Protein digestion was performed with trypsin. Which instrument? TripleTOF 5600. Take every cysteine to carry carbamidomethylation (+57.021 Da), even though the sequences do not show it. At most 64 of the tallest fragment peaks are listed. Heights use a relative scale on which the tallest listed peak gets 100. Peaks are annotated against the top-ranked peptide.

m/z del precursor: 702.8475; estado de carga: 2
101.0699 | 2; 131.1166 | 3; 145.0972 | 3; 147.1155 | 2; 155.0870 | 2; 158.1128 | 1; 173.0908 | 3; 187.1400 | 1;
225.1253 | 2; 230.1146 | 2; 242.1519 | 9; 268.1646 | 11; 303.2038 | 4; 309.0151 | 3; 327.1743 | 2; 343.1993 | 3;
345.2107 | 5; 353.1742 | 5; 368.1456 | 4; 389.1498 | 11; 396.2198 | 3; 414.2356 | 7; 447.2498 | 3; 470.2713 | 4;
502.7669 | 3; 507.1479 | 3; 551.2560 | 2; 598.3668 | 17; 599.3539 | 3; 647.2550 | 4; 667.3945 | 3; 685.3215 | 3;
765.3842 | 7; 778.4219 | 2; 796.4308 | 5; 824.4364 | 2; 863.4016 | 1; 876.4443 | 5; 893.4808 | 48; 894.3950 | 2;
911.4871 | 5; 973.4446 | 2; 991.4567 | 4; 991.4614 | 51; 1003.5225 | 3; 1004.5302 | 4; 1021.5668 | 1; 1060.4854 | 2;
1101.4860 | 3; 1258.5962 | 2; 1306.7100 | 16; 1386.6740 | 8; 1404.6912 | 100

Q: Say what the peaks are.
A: [(147.1155, "y1"), (345.2107, "y3"), (598.3668, "y5"), (894.3950, "y7"), (991.4614, "y8"), (173.0908, "b2"), (414.2356, "b4"), (1060.4854, "b9"), (1258.5962, "b11"), (667.3945, "y6-H3PO4"), (796.4308, "y7-H3PO4"), (893.4808, "y8-H3PO4"), (973.4446, "y8-H2O"), (447.2498, "y8-H3PO4²⁺"), (551.2560, "y9-H2O²⁺"), (268.1646, "b3-H2O"), (396.2198, "b4-H2O"), (145.0972, "a2"), (1404.6912, "precursor"), (242.1519, "int(LQ)"), (343.1993, "int(TLQ)"), (647.2550, "int(PES[Phospho]PR)"), (101.0699, "Imm-Q")]

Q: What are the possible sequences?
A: ATLQPES[Phospho]PRPTK
Confidence in the match: secure
Competing matches: none